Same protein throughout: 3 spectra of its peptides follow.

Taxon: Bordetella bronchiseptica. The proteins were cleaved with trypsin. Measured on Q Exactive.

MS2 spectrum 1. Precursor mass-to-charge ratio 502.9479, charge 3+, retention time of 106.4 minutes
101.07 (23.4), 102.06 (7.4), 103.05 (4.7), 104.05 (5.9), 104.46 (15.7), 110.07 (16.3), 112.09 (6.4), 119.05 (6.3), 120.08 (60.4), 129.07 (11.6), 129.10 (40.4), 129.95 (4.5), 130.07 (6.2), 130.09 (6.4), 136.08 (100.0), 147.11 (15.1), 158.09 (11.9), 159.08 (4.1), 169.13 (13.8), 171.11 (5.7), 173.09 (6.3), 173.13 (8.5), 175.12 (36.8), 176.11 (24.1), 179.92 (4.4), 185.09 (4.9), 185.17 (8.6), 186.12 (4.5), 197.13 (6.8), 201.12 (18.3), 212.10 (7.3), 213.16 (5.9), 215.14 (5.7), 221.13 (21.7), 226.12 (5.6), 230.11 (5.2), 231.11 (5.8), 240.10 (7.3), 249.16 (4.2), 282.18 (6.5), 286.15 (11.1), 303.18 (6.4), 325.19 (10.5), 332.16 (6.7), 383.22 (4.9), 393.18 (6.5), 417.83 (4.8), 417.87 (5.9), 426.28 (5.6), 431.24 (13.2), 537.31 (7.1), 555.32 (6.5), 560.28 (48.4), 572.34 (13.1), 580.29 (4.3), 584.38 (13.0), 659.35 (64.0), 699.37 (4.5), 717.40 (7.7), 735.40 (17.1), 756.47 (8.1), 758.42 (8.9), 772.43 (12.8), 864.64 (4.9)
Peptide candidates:
1) KTLTQYLVEQQR | 0.99
Annotation: {"175.12": "y1", "303.18": "y2", "431.24": "y3", "560.28": "y4", "659.35": "y5", "772.43": "y6", "572.34": "b5", "735.40": "b6", "158.09": "y1-NH3", "286.15": "y2-NH3", "426.28": "b4-H2O", "555.32": "b5-NH3", "717.40": "b6-H2O", "185.17": "LV-CO internal", "197.13": "TL-H2O internal", "212.10": "TQ-H2O internal", "213.16": "LV internal", "215.14": "TL internal", "230.11": "TQ internal", "393.18": "TQY internal", "101.07": "immonium Q", "102.06": "immonium E", "112.09": "immonium R-NH3", "136.08": "immonium Y"}

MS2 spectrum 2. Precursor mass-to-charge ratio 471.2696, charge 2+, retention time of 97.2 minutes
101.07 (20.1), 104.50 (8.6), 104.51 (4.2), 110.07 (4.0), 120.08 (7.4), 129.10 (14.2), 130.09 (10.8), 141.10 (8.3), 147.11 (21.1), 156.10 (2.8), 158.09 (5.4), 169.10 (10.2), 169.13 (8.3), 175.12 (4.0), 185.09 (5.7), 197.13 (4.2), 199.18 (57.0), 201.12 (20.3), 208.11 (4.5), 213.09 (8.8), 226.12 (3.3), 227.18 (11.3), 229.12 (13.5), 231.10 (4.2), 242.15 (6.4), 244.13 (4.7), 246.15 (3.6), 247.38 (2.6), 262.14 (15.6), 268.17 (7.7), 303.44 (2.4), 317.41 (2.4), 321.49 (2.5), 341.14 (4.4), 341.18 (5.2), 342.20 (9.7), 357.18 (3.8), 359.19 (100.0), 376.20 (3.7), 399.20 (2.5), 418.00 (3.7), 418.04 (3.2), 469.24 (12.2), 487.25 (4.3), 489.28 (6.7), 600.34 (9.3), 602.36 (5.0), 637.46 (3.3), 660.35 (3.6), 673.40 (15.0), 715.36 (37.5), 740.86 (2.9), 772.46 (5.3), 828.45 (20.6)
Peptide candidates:
1) ILDIQPDK | 0.99
Annotation: {"147.11": "y1", "262.14": "y2", "359.19": "y3", "487.25": "y4", "244.13": "y4++", "600.34": "y5", "715.36": "y6", "828.45": "y7", "227.18": "b2", "342.20": "b3", "129.10": "y1-H2O", "130.09": "y1-NH3", "341.18": "y3-H2O", "469.24": "y4-H2O", "199.18": "a2", "185.09": "PD-CO internal", "201.12": "LD-CO internal", "213.09": "PD internal", "226.12": "QP internal", "229.12": "LD internal", "242.15": "IQ internal", "341.14": "QPD internal", "357.18": "DIQ internal", "101.07": "immonium Q"}

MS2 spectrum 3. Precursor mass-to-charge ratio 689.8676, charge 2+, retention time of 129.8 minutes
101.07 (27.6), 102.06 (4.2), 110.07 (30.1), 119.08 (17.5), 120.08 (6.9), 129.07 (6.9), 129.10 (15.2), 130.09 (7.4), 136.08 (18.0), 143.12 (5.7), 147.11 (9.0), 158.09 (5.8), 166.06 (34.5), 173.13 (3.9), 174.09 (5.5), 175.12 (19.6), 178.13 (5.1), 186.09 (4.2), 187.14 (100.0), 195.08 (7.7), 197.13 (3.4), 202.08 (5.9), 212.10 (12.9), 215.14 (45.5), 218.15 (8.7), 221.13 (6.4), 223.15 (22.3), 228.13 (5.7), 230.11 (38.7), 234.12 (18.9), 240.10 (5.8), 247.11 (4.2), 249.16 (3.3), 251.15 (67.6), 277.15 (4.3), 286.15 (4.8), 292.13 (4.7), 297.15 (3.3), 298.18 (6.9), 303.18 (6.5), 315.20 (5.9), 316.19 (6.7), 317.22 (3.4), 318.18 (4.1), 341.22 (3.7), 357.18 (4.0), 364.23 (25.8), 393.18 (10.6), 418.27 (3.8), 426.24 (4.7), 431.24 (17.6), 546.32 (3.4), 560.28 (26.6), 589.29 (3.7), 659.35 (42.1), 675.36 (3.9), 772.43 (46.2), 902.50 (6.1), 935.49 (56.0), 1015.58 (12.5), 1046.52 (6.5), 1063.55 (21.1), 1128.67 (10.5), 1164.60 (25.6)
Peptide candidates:
1) TLTQYLVEQQR | 0.99
Annotation: {"175.12": "y1", "303.18": "y2", "431.24": "y3", "560.28": "y4", "659.35": "y5", "772.43": "y6", "935.49": "y7", "1063.55": "y8", "1164.60": "y9", "215.14": "b2", "316.19": "b3", "158.09": "y1-NH3", "286.15": "y2-NH3", "1046.52": "y8-NH3", "197.13": "b2-H2O", "298.18": "b3-H2O", "426.24": "b4-H2O", "589.29": "b5-H2O", "187.14": "a2", "212.10": "TQ-H2O internal", "230.11": "TQ internal", "249.16": "YL-CO internal", "277.15": "YL internal", "292.13": "QY internal", "357.18": "VEQ internal", "393.18": "TQY internal", "101.07": "immonium Q", "102.06": "immonium E", "136.08": "immonium Y"}
Probable co-eluting peptide: IHIINLEQTVAK (2+, m/z 689.90): y1 147.11, y2 218.15, b2 251.15, y3 317.22, b3 364.23, y4 418.27, y5 546.32, y6 675.36, y8 902.50, y9 1015.58, y10 1128.67

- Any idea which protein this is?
  Fructose-1,6-bisphosphatase class 1 (fbp, Q7WL20).

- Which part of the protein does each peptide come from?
  KTLTQYLVEQQR (4-15), TLTQYLVEQQR (5-15), ILDIQPDK (304-311).

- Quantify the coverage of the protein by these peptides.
  Covered: 20 of 339 residues = 6%.